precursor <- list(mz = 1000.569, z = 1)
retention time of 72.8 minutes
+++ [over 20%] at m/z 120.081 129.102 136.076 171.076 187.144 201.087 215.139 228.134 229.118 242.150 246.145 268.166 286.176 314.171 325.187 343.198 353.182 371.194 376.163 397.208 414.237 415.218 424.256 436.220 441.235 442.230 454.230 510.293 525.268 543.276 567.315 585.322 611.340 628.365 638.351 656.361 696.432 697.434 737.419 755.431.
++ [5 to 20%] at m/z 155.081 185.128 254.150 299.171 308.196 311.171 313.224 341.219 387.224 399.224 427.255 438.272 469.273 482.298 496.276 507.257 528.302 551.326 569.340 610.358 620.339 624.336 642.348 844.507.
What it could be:
1. TLAELGAVQV | 0.99
Elemental formula: C44H77N11O15; Share of listed intensity explained: 45%; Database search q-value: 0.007; Source protein: Alanine aminotransferase 1 (GPT, P24298)
Fragment annotation: a2 187.144 | b2 215.139 | y2-H2O 228.134 | int(LGA) 242.150 | y2 246.145 | b3 286.176 | int(AVQ) 299.171 | int(LAE) 314.171 | int(LGAV) 341.219 | int(AELG) 371.194 | a4 387.224 | b4 415.218 | int(LAEL) 427.255 | b5-H2O 510.293 | b5 528.302 | b6-H2O 567.315 | b6 585.322 | a7 628.365 | b7-H2O 638.351 | b7 656.361 | b8-H2O 737.419 | b8 755.431

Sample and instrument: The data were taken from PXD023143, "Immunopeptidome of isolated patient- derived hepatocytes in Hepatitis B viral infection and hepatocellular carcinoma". The sample was prepared from Homo sapiens. HLA-I immunoprecipitation from isolated hepatocytes; peptides eluted with 0.15% TFA, 10 kDa filtered, C18/HLB desalted; nanoLC (50 cm C18, 2 h gradient) on Orbitrap Fusion Lumos, positive mode, DDA with HCD fragmentation. Sample conditions: extract: HLA-I bound peptides (immunoprecipitation). The peptides were not produced by a protease digestion step. Acquisition details: instrument Orbitrap Fusion Lumos, fragmentation HCD.